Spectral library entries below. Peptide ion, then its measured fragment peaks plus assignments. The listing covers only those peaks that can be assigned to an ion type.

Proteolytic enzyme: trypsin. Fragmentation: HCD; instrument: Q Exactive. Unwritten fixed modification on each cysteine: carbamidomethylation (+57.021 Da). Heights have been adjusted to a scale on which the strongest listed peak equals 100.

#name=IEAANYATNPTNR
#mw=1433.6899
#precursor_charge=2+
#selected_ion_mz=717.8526
136.076 → 37 (imm(Y))
175.119 → 88 (y1)
215.139 → 47 (a2)
243.133 → 79 (b2)
314.172 → 71 (b3)
385.208 → 25 (b4)
387.204 → 37 (y7^2+)
482.224 → 24 (b5-NH3)
487.263 → 84 (y4)
601.311 → 33 (y5)
702.355 → 66 (y6)
773.389 → 100 (y7)
936.455 → 52 (y8)
1050.498 → 74 (y9)
1192.572 → 38 (y11)
END
Est. probability: 99%

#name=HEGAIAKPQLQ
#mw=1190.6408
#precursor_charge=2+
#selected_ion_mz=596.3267
84.081 → 18 (imm(K-NH3))
86.097 → 27 (imm(L/I))
101.071 → 13 (imm(Q))
110.072 → 98 (imm(H))
147.076 → 15 (y1)
200.138 → 11 (internal AK)
226.118 → 34 (internal PQ)
239.114 → 31 (a2)
242.151 → 8 (y2-H2O)
249.098 → 25 (b2-H2O)
260.160 → 16 (y2)
267.108 → 100 (b2)
313.185 → 9 (internal GAIA)
324.130 → 9 (b3)
339.202 → 15 (internal PQL)
395.167 → 20 (b4)
458.238 → 12 (b9-NH3^2+)
485.272 → 57 (y4)
508.250 → 21 (b5)
523.294 → 21 (b10^2+)
579.287 → 22 (b6)
587.317 → 10 (p-H2O^2+)
613.366 → 13 (y5)
684.406 → 15 (y6)
707.382 → 17 (b7)
797.490 → 10 (y7)
925.546 → 41 (y9)
1054.592 → 18 (y10)
END
Est. probability: 99%